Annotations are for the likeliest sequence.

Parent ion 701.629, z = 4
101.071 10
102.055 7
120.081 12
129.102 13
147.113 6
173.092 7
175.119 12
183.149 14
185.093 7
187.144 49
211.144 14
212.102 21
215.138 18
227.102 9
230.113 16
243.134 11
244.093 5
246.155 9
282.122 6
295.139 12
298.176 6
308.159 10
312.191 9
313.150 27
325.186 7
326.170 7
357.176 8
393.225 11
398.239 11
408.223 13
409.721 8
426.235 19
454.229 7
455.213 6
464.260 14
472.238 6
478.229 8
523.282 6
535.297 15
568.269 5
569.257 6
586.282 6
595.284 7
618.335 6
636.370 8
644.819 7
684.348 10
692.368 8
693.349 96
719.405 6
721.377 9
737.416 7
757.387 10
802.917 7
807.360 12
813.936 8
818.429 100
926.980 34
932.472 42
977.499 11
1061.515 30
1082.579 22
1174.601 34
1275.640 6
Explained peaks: Imm-Q = 101.07; Imm-E = 102.06; y1 = 175.12; a2 = 187.14; b2 = 215.14; int PNT-H2O = 295.14; b3 = 312.19; int PNT = 313.15; int IPN = 325.19; a4 = 398.24; b4-H2O = 408.22; b4 = 426.24; y4 = 595.28; int PNTIPI = 636.37; b7-H2O = 719.41; b7 = 737.42; y13 2+ = 757.39; y6 = 807.36; y14 2+ = 813.94; y16 2+ = 926.98; y17 2+ = 977.50; y19 2+ = 1082.58
Rank 1: TIPNTIPITPELIASHGLKPDEYQR
ID confidence: 99%
Molecular formula: C126H203N33O39; Explained intensity: 33%; Backbone bonds with an ion: 12 of 24; Order not shown by the fragments: T1-I2, T5-I6, P10-E11, I13-K19, P20-D21, E22-Q24
Apparently also in the isolation window: QTLENPWAAFAR, charge 2, m/z 702.35; its peaks: b2 = 230.11; y2 = 246.16; y3 = 393.23; y4 = 464.26; b4 = 472.24; y5 = 535.30; b5 = 586.28; y6 = 721.38; y7 = 818.43; y8 = 932.47; y9 = 1061.52; y10 = 1174.60; y11 = 1275.64

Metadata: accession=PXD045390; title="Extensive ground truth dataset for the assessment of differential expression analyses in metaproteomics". Protease: trypsin. Mass spectrometer Orbitrap Exploris 480, fragmentation HCD.